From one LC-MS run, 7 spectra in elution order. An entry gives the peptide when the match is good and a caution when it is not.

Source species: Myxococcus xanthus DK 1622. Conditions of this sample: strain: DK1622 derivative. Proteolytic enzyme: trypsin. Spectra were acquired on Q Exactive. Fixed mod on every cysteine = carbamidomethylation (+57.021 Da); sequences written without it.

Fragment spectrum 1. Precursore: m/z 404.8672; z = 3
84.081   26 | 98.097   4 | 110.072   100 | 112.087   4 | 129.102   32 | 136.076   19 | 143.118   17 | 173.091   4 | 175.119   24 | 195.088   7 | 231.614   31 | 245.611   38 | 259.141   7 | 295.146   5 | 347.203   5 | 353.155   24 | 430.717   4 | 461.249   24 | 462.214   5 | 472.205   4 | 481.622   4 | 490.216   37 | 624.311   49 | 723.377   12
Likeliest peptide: HGTGHVYNATR
Est. probability: 0.99
Chemical formula: C51H77N19O16
Peak labels: {"110.07": "H immonium", "112.09": "R-NH3 immonium", "136.08": "Y immonium", "173.09": "internal AT", "175.12": "y1", "195.09": "b2", "245.61": "b5 2+", "259.14": "y2-NH3", "295.15": "b6 2+", "347.20": "y3", "353.16": "b4", "430.72": "y7 2+", "461.25": "y4", "472.21": "b5-H2O", "490.22": "b5", "624.31": "y5", "723.38": "y6"}

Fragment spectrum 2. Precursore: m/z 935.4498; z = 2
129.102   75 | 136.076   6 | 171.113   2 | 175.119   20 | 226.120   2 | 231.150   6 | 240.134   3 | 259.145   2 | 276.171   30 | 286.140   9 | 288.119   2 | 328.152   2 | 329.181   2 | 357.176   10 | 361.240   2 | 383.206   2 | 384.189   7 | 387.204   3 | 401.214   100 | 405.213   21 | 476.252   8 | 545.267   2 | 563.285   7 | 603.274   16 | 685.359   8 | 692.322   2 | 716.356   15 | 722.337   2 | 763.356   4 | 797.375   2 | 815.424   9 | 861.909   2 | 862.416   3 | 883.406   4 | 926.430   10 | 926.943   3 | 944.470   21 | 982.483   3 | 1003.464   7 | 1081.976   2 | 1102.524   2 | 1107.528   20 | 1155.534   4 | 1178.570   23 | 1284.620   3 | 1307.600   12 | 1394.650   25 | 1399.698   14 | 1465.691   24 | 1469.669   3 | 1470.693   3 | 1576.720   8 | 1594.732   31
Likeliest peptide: FKEASEAYEVLSDPER
Est. probability: 0.99
Chemical formula: C82H124N20O30
Peak labels: {"136.08": "Y immonium", "175.12": "y1", "259.15": "b2-NH3", "276.17": "b2", "288.12": "internal EAS", "329.18": "internal KEA", "383.21": "y3-H2O", "384.19": "y3-NH3", "387.20": "b3-H2O", "401.21": "y3", "405.21": "b3", "476.25": "b4", "545.27": "b5-H2O", "563.29": "b5", "603.27": "y5", "692.32": "b6", "716.36": "y6", "763.36": "b7", "815.42": "y7", "861.91": "y15 2+", "862.42": "y15 2+ M+1", "926.43": "b8", "926.94": "parent-NH3 2+", "944.47": "y8", "1107.53": "y9", "1178.57": "y10", "1307.60": "y11", "1394.65": "y12", "1465.69": "y13", "1469.67": "b13", "1576.72": "y14-H2O", "1594.73": "y14"}

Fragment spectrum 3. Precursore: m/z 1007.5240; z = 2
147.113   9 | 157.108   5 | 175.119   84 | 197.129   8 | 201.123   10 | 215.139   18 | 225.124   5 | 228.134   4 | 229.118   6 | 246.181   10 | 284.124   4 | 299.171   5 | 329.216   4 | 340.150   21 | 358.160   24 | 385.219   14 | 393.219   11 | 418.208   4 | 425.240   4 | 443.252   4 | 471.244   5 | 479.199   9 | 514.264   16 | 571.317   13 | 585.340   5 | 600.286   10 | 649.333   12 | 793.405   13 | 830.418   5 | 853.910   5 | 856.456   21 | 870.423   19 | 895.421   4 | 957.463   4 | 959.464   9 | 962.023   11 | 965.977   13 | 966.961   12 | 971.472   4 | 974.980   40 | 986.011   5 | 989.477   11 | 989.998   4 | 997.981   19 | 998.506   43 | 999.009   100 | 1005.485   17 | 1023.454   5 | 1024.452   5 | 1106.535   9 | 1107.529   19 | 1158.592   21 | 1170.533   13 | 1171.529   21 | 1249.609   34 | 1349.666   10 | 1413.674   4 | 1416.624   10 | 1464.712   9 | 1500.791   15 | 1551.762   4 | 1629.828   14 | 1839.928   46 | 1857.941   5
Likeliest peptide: RVEEVSGVPVVCVSVGADR
Est. probability: 0.90
Chemical formula: C84H144N26O29S
Peak labels: {"157.11": "y1-H2O", "175.12": "y1", "197.13": "internal VP", "201.12": "internal VE-CO", "228.13": "internal VGA", "229.12": "internal VE", "385.22": "b3", "418.21": "y4", "514.26": "b4", "649.33": "y13-NH3 2+", "856.46": "b8", "998.51": "parent-H2O 2+", "999.01": "parent-NH3 2+", "1158.59": "y11", "1500.79": "y15", "1629.83": "y16", "1839.93": "b18", "1857.94": "y18"}
Probably mixed in: EIDLENKFENMGAQM(ox)VK, charge 2, m/z 1006.48; its peaks: y1 147.11, y2 246.18, b3 358.16, y3 393.22, b4 471.24, b5 600.29, y10 1170.53

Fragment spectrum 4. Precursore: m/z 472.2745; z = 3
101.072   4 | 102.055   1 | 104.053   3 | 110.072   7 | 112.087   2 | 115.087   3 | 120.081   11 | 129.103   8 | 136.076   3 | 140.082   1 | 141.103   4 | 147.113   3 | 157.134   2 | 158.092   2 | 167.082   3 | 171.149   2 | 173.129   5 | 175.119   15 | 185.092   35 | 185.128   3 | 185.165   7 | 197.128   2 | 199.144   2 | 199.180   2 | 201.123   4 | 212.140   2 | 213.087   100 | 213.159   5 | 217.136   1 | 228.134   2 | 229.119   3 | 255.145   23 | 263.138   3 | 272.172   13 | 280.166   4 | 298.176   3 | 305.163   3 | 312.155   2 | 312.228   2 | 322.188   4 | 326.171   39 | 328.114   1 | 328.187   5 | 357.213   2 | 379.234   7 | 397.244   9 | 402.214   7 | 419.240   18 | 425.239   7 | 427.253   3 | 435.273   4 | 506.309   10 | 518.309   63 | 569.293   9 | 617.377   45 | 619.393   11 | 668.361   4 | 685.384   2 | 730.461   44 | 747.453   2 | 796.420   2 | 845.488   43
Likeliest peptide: KLDPDVQLALFR
Est. probability: 0.99
Chemical formula: C65H107N17O18
Peak labels: {"101.07": "Q immonium", "112.09": "R-NH3 immonium", "120.08": "F immonium", "158.09": "y1-NH3", "175.12": "y1", "305.16": "y2-NH3", "322.19": "y2", "326.17": "b6-NH3 2+", "357.21": "b3", "435.27": "y3", "506.31": "y4", "569.29": "b5", "619.39": "y5", "668.36": "b6", "747.45": "y6", "796.42": "b7"}

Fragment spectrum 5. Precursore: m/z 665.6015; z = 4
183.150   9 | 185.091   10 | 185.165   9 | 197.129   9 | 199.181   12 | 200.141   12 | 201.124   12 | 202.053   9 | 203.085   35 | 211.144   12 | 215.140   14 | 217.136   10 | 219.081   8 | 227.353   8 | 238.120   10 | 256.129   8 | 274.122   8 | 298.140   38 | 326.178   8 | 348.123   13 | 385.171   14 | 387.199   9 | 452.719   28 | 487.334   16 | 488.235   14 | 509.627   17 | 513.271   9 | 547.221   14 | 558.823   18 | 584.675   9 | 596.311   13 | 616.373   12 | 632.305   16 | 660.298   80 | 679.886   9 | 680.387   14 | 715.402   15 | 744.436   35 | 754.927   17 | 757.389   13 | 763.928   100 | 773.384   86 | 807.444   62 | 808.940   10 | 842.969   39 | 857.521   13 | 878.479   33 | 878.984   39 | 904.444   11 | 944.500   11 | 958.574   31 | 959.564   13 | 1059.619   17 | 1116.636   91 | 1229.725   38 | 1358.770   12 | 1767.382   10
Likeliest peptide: AM(ox)EAAGILMAASPAELGTTLQEALKR
Est. probability: 0.99
Chemical formula: C113H195N31O38S2
Peak labels: {"185.09": "internal SP", "197.13": "internal TL-H2O", "200.14": "y3-NH3 2+", "203.09": "internal MA", "215.14": "internal TL", "219.08": "b2", "238.12": "internal ASP-H2O", "256.13": "internal ASP", "274.12": "internal MAA", "298.14": "internal PAE", "348.12": "b3", "385.17": "internal SPAE", "487.33": "y4", "509.63": "y14 3+", "547.22": "b6", "558.82": "y10 2+", "616.37": "y5", "632.31": "a7", "660.30": "b7", "679.89": "y12 2+", "680.39": "y12 2+ M+1", "715.40": "y13 2+", "744.44": "y6", "754.93": "y14-H2O 2+", "763.93": "y14 2+", "773.38": "b8", "807.44": "y15 2+", "842.97": "y16 2+", "857.52": "y7", "878.48": "y17 2+", "878.98": "y17 2+ M+1", "904.44": "b9", "958.57": "y8", "1059.62": "y9", "1116.64": "y10", "1229.73": "y11", "1358.77": "y12"}

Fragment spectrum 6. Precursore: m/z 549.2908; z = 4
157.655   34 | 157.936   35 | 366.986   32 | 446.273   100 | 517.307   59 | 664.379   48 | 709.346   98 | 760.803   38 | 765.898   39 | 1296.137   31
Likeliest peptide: RPEDRFPDVASFIFALTGR
Est. probability: 0.60
Close rivals: another sequence or form (confidence 0.40)
Peak labels: {"446.27": "y4", "517.31": "y5", "664.38": "y6", "709.35": "b12 2+", "765.90": "b13 2+"}

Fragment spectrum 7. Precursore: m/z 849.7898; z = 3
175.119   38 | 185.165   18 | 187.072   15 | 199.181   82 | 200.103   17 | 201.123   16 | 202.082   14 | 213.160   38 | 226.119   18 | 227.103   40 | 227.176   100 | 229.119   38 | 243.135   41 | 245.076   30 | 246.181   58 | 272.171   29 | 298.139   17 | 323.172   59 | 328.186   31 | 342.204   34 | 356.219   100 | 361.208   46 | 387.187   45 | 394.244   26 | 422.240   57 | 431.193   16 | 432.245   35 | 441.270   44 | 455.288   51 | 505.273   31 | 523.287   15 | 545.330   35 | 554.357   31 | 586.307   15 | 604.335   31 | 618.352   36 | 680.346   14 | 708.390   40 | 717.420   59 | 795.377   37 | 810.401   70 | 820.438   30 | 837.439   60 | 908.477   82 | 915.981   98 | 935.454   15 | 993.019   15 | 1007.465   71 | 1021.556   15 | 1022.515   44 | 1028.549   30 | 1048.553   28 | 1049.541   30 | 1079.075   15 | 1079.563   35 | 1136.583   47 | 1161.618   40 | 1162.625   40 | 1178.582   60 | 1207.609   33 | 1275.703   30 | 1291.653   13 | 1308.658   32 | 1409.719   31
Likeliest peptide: ILEVVYPPQVTTADLAEYLADVK
Est. probability: 0.99
Chemical formula: C118H187N25O37
Peak labels: {"187.07": "internal AD", "199.18": "a2", "201.12": "internal VT", "226.12": "internal PQ", "227.18": "b2", "229.12": "internal EV", "243.14": "internal LE", "246.18": "y2", "323.17": "internal PPQ", "328.19": "internal EVV", "342.20": "internal LEV", "356.22": "b3", "361.21": "y3", "422.24": "internal PPQV", "432.25": "y4", "441.27": "internal LEVV", "455.29": "b4", "523.29": "internal PPQVT", "545.33": "y5", "554.36": "b5", "708.39": "y6", "717.42": "b6", "837.44": "y7", "908.48": "y8", "915.98": "y17 2+", "1021.56": "y9", "1136.58": "y10", "1207.61": "y11", "1291.65": "y12-NH3", "1308.66": "y12", "1409.72": "y13"}
Probably mixed in: AQLAAMAPFADVAIGVSDFNAAELR, charge 3, m/z 850.10; its peaks: y1 175.12, b2 200.10, b6 586.31, y7 820.44, y8 935.45, y11 1178.58